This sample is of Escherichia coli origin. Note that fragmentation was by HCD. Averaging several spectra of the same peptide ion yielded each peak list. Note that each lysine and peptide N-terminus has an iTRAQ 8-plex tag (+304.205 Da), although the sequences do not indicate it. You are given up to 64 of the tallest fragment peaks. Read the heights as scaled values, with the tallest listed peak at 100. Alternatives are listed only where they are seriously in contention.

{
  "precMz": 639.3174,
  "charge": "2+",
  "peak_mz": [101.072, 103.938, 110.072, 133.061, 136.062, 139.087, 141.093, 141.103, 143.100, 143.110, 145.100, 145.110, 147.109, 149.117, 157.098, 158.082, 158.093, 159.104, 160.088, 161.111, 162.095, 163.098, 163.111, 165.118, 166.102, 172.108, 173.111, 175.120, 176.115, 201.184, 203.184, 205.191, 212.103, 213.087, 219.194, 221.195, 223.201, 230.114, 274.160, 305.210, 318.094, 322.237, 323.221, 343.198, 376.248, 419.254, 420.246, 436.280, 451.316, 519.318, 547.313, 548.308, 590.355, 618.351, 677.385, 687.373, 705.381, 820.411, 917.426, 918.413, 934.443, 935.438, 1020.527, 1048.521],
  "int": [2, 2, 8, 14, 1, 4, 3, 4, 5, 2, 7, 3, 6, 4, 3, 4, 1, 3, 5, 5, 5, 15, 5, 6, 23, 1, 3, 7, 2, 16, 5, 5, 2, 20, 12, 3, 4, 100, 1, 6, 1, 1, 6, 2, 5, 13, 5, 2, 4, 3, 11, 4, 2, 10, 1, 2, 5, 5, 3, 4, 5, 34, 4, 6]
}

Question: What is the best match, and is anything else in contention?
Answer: NQASN(+0.98)DLPN - 99%

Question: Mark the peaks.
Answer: 101.072 (imm(Q)), 133.061 (y1), 212.103 (y2-H2O), 213.087 (y2-NH3), 230.114 (y2), 305.210 (cleaved tag), 318.094 (int SN(+0.98)D), 343.198 (y3), 419.254 (b1), 519.318 (a2), 547.313 (b2), 548.308 (b2 isotope), 590.355 (a3), 618.351 (b3), 677.385 (a4), 687.373 (b4-H2O), 705.381 (b4), 820.411 (b5), 917.426 (b6-H2O), 918.413 (b6-NH3), 935.438 (b6), 1020.527 (a7), 1048.521 (b7)

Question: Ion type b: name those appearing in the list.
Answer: b1, b2, b3, b4, b5, b6 and b7.

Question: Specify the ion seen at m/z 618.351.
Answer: m/z 618.351 corresponds to b3, i.e. the first 3 residues (NQA), charge 1+.

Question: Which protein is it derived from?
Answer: Acid stress chaperone HdeB (hdeB, P0AET2), residues 100 to 108.